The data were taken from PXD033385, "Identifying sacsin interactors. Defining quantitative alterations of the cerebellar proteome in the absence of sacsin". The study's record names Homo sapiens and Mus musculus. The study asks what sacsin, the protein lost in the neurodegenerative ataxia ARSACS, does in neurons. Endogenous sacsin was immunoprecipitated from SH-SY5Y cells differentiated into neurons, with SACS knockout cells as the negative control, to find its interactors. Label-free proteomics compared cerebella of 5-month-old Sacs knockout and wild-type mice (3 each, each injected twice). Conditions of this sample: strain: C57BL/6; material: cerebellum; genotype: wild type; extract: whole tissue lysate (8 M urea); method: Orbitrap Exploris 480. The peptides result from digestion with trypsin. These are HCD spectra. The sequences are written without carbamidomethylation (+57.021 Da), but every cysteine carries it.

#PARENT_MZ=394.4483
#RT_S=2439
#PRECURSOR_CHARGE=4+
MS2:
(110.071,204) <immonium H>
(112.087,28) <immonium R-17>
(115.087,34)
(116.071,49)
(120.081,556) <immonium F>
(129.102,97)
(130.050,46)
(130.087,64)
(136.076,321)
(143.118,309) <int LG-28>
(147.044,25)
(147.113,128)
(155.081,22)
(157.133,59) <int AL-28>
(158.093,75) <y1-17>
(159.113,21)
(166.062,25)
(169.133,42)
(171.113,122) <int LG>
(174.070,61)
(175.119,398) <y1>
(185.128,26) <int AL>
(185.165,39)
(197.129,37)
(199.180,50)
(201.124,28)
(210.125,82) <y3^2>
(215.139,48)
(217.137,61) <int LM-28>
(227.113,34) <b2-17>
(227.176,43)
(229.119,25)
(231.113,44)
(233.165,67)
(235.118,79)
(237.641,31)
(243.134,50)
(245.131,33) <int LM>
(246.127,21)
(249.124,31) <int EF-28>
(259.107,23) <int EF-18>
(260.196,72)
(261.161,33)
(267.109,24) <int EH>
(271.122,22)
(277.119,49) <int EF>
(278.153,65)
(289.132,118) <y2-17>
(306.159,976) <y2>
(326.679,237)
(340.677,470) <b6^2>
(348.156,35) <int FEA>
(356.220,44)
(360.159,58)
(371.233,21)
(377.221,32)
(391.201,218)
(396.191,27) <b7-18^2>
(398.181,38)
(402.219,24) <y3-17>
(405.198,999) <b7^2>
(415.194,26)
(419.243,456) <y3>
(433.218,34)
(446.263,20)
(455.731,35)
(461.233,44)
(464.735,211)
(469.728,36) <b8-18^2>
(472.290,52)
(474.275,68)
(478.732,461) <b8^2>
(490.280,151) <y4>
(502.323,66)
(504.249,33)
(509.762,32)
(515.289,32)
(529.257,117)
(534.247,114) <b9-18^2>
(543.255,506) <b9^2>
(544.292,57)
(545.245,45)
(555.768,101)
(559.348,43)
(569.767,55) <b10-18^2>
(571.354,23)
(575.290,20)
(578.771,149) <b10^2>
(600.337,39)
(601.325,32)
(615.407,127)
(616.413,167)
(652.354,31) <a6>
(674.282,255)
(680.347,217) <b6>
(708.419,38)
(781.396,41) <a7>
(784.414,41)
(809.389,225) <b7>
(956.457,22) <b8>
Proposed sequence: SRLGEHEFEALMR
Certainty: 99%
Also possible: none
Monoisotopic mass: 1573.7671 Da
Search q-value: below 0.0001
Precursor neutral mass: 1573.764 Da
Residues whose order the peaks leave open: S1-H6